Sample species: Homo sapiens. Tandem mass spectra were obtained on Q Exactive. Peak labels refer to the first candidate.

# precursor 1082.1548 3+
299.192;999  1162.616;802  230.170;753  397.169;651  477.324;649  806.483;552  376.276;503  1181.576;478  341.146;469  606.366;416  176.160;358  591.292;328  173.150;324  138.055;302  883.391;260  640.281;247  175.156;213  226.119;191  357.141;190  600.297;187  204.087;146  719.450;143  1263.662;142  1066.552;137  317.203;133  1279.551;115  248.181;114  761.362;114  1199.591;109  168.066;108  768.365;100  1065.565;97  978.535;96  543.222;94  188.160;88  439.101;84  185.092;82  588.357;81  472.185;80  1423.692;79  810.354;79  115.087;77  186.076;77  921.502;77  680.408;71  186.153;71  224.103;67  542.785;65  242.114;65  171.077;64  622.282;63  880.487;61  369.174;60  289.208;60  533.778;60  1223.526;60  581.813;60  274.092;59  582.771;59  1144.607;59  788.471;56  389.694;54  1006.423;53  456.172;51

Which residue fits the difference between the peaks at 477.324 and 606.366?
The peaks are 129.042 apart, matching glutamate (E) with residue mass 129.043.

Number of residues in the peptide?
Residue count: 25.

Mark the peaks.
376.276 y1 +K(tmt); 477.324 y2 +T; 606.366 y3 +E; 719.450 y4 +L; 806.483 y5 +S; 921.502 y6 +D; 978.535 y7 +G; 1065.565 y8 +S; 1162.616 y9 +P; 581.813 y9²⁺; 1263.662 y10 +T; 1423.692 y11 +C(cam); 397.169 b1 +(tmt)-S(ph); 622.282 b3 +PQ; 389.694 b4²⁺ +R; 582.771 b8²⁺; 1279.551 b9 +D; 640.281 b9²⁺; 810.354 b12²⁺ +PQD; 588.357 y3-H2O; 788.471 y5-H2O; 1144.607 y9-H2O; 680.408 b4-H3PO4; 761.362 b4-NH3; 880.487 b6-H3PO4; 1066.552 b8-H3PO4; 533.778 b8-H3PO4²⁺; 1181.576 b9-H3PO4; 591.292 b9-H3PO4²⁺; 369.174 a1; 185.092 int. PS; 224.103 int. PSG-H2O; 226.119 int. PQ; 242.114 int. PSG; 341.146 int. DPQ; 357.141 int. PSGD; 456.172 int. DDPQ; 472.185 int. PQDM; 543.222 int. PQDMA; 230.170 cleaved tag

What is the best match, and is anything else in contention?
(tmt)-S(ph)PQRAEADDPQDMAC(cam)TPSGDSLETK(tmt) 0.99

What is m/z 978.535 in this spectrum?
At m/z 978.535 the ion is y7, which denotes the last 7 residues (GDSLETK), charge 1+.